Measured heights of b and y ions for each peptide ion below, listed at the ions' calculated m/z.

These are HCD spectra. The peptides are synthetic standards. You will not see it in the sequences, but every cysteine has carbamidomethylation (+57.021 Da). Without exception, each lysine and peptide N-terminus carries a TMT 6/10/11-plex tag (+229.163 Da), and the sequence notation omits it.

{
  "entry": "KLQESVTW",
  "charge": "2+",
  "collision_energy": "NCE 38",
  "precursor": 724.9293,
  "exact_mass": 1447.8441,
  "peak_list": [[522.826, 1.00, "b5²⁺"], [479.310, 0.61, "b4²⁺"], [306.145, 0.25, "y2"], [205.097, 0.24, "y1"], [572.361, 0.23, "b6²⁺"], [622.884, 0.12, "b7²⁺"], [587.428, 0.09, "b1"], [1044.645, 0.08, "b5"], [957.613, 0.05, "b4"], [700.512, 0.03, "b2"], [828.571, 0.03, "b3"], [1143.714, 0.02, "b6"]]
}

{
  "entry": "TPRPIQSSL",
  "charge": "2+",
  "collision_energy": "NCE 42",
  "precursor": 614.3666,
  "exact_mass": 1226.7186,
  "peak_list": [[331.218, 1.00, "b1"], [219.134, 0.39, "y2"], [897.515, 0.34, "y8"], [132.102, 0.23, "y1"], [548.819, 0.16, "b8²⁺"], [461.787, 0.15, "b6²⁺"], [644.361, 0.15, "y6"], [397.758, 0.10, "b5²⁺"], [505.303, 0.10, "b7²⁺"], [434.225, 0.07, "y4"], [341.216, 0.06, "b4²⁺"], [584.372, 0.06, "b3"], [306.166, 0.04, "y3"], [794.509, 0.04, "b5"], [681.424, 0.01, "b4"], [800.462, 0.01, "y7"]]
}

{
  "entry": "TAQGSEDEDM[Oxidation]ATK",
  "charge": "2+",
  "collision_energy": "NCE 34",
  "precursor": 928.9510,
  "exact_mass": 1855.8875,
  "peak_list": [[918.437, 1.00, "b7"], [1162.506, 0.80, "b9"], [376.276, 0.79, "y1"], [331.218, 0.67, "b1"], [530.314, 0.64, "b3"], [402.255, 0.59, "b2"], [695.396, 0.59, "y4"], [477.323, 0.46, "y2"], [548.361, 0.32, "y3"], [939.465, 0.30, "y6"], [587.335, 0.27, "b4"], [803.410, 0.27, "b6"], [674.367, 0.17, "b5"], [1047.479, 0.16, "b8"], [810.423, 0.12, "y5"], [1327.589, 0.12, "y10"], [1054.492, 0.09, "y7"], [1309.542, 0.06, "b10"], [1481.626, 0.05, "b12"], [1183.535, 0.04, "y8"], [1270.567, 0.04, "y9"], [1526.684, 0.04, "y12"]]
}

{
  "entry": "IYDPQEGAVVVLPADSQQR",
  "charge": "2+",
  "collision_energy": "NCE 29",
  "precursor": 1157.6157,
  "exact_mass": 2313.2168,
  "peak_list": [[621.345, 1.00, "b3"], [1693.887, 0.63, "y16"], [518.268, 0.31, "y4"], [801.385, 0.25, "y7"], [343.254, 0.15, "b1"], [1339.733, 0.14, "y13"], [914.469, 0.13, "y8"], [1513.846, 0.13, "b12"], [1400.762, 0.12, "b11"], [1301.694, 0.11, "b10"], [506.318, 0.10, "b2"], [1013.537, 0.10, "y9"], [1112.606, 0.10, "y10"], [1202.625, 0.10, "b9"], [975.498, 0.09, "b6"], [1103.557, 0.08, "b8"], [1211.674, 0.05, "y11"], [1468.775, 0.05, "y14"], [1796.963, 0.05, "b15"], [175.119, 0.04, "y1"], [846.456, 0.04, "b5"], [1032.520, 0.04, "b7"], [1808.914, 0.04, "y17"], [1971.977, 0.04, "y18"], [1282.711, 0.03, "y12"], [633.295, 0.02, "y5"], [847.447, 0.02, "y16²⁺"], [704.332, 0.01, "y6"], [1596.834, 0.01, "y15"]]
}

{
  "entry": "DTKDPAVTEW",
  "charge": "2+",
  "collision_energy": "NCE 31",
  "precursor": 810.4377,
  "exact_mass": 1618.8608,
  "peak_list": [[708.393, 1.00, "b9²⁺"], [593.348, 0.93, "b7²⁺"], [543.813, 0.82, "b6²⁺"], [918.530, 0.57, "b4"], [643.871, 0.50, "b8²⁺"], [702.346, 0.18, "y6"], [1086.620, 0.16, "b6"], [1185.688, 0.16, "b7"], [205.097, 0.11, "y1"], [345.197, 0.11, "b1"], [508.295, 0.09, "b5²⁺"], [1275.678, 0.07, "y9"], [803.503, 0.05, "b3"], [1286.736, 0.05, "b8"], [334.140, 0.02, "y2"], [435.187, 0.02, "y3"], [446.245, 0.02, "b2"], [1415.778, 0.02, "b9"]]
}

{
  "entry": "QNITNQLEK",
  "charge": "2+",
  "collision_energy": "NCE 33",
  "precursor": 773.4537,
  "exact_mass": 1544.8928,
  "peak_list": [[376.276, 1.00, "y1"], [358.229, 0.72, "b1"], [472.272, 0.67, "b2"], [585.356, 0.56, "b3"], [961.552, 0.56, "y6"], [505.318, 0.41, "y2"], [1188.679, 0.32, "y8"], [618.402, 0.31, "y3"], [860.504, 0.29, "y5"], [686.403, 0.27, "b4"], [800.446, 0.27, "b5"], [928.505, 0.27, "b6"], [746.461, 0.18, "y4"], [1041.589, 0.18, "b7"], [1170.632, 0.18, "b8"], [1074.636, 0.13, "y7"]]
}

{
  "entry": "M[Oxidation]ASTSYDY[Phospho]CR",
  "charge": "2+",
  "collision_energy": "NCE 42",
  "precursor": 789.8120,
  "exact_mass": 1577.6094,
  "peak_list": [[578.179, 1.00, "y3"], [175.119, 0.94, "y1"], [943.302, 0.29, "y6"], [1202.418, 0.24, "y9"], [1044.349, 0.20, "y7"], [335.150, 0.16, "y2"], [856.270, 0.15, "y5"], [1131.381, 0.14, "y8"], [693.206, 0.12, "y4"], [377.206, 0.11, "b1"], [472.154, 0.05, "y6²⁺"]]
}

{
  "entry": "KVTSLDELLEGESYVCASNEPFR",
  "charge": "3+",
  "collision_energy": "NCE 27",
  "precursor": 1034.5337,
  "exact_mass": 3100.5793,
  "peak_list": [[793.974, 1.00, "b10²⁺"], [729.453, 0.92, "b9²⁺"], [672.911, 0.86, "b8²⁺"], [887.006, 0.82, "b12²⁺"], [980.425, 0.52, "y8"], [930.522, 0.45, "b13²⁺"], [1061.588, 0.40, "b15²⁺"], [616.369, 0.36, "b7²⁺"], [822.485, 0.34, "b11²⁺"], [551.847, 0.33, "b6²⁺"], [1012.054, 0.31, "b14²⁺"], [1079.494, 0.29, "y9"], [1329.589, 0.26, "y11"], [419.240, 0.25, "y3"], [1515.653, 0.25, "y13"], [1242.557, 0.19, "y10"], [749.358, 0.16, "y6"], [820.395, 0.16, "y7"], [1342.180, 0.16, "b20²⁺"], [1141.603, 0.13, "b16²⁺"], [1177.122, 0.10, "b17²⁺"], [1644.696, 0.09, "y14"], [548.283, 0.07, "y4"], [662.326, 0.06, "y5"], [1220.638, 0.06, "b18²⁺"], [1344.814, 0.06, "b8"], [175.119, 0.05, "y1"], [758.330, 0.05, "y13²⁺"], [822.852, 0.05, "y14²⁺"], [1102.687, 0.05, "b6"], [1457.898, 0.05, "b9"], [879.394, 0.04, "y15²⁺"]]
}

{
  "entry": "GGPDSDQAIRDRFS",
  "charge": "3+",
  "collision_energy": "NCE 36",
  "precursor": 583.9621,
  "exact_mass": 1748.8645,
  "peak_list": [[496.767, 1.00, "y8²⁺"], [556.293, 0.58, "b4"], [597.797, 0.53, "y10²⁺"], [758.352, 0.47, "b6"], [409.219, 0.21, "y3"], [344.213, 0.16, "b2"], [671.333, 0.16, "b11²⁺"], [643.325, 0.11, "b5"], [524.246, 0.05, "y4"], [554.281, 0.05, "y9²⁺"]]
}

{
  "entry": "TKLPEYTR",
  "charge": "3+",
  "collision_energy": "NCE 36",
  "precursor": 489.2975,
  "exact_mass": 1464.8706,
  "peak_list": [[514.331, 1.00, "b5²⁺"], [175.119, 0.57, "y1"], [401.284, 0.49, "b3²⁺"], [665.325, 0.37, "y5"], [595.863, 0.34, "b6²⁺"], [439.230, 0.28, "y3"], [344.742, 0.27, "b2²⁺"], [646.387, 0.24, "b7²⁺"], [778.409, 0.10, "y6"], [331.218, 0.06, "b1"], [276.167, 0.04, "y2"], [333.166, 0.04, "y5²⁺"], [801.560, 0.03, "b3"], [449.810, 0.02, "b4²⁺"], [688.476, 0.02, "b2"], [1027.655, 0.02, "b5"]]
}

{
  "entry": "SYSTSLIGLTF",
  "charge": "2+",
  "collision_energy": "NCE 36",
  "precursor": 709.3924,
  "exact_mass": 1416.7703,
  "peak_list": [[868.461, 1.00, "b6"], [755.377, 0.84, "b5"], [1038.567, 0.74, "b8"], [267.134, 0.31, "y2"], [981.545, 0.31, "b7"], [166.086, 0.19, "y1"], [668.345, 0.16, "b4"], [567.298, 0.11, "b3"], [480.266, 0.06, "b2"], [317.202, 0.05, "b1"], [1151.651, 0.05, "b9"]]
}